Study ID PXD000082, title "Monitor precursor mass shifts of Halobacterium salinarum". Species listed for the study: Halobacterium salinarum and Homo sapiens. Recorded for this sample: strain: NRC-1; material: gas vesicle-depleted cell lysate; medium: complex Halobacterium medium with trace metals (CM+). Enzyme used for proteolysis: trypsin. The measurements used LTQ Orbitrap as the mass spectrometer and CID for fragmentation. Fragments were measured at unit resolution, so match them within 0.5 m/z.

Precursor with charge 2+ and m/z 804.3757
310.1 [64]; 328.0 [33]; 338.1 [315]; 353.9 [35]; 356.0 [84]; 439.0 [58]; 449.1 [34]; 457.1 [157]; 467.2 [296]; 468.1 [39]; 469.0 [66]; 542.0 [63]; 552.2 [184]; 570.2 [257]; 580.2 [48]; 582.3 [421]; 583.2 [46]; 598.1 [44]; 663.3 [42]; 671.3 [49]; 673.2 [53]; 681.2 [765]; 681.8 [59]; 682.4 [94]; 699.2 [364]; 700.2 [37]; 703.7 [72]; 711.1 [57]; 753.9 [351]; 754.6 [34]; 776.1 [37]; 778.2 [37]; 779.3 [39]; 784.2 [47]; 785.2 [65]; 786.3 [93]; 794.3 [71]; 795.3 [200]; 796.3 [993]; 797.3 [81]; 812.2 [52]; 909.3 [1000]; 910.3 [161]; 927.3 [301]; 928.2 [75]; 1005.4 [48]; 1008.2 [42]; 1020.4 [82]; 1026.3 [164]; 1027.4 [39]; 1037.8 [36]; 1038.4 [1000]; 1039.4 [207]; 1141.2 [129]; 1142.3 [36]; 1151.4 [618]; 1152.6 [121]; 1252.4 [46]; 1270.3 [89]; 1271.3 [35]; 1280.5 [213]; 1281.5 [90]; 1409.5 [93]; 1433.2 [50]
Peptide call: TPEELEIDVDEYR
Chance of being right: 99%
Modifications: none
Bonds covered: 11 of 12
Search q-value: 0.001
Order not shown by the fragments: Y12-R13
Assignments: y2+ = 338.1, y3+ = 467.2, y4+ = 582.3, y5+ = 681.2, y6+ = 796.3, y7+ = 909.3, y8+ = 1038.4, y9+ = 1151.4, y10+ = 1280.5, y11+ = 1409.5, y12++ = 753.9, b3+ = 328.0, b4+ = 457.1, b5+ = 570.2, b6+ = 699.2, b7+ = 812.2, b8+ = 927.3, b9+ = 1026.3, y3-H2O+ = 449.1, y5-H2O+ = 663.3, y6-H2O+ = 778.2, y6-NH3+ = 779.3, y8-H2O+ = 1020.4, b3-H2O+ = 310.1, b4-H2O+ = 439.0, b5-H2O+ = 552.2, b7-H2O+ = 794.3, b11-H2O+ = 1252.4, a7+ = 784.2, precursor-H2O++ = 795.3, y3+ isotope = 468.1, y4+ isotope = 583.2, b6+ isotope = 700.2, y6+ isotope = 797.3, y7+ isotope = 910.3, b8+ isotope = 928.2, b9+ isotope = 1027.4, y8+ isotope = 1039.4, y9+ isotope = 1152.6, y10+ isotope = 1281.5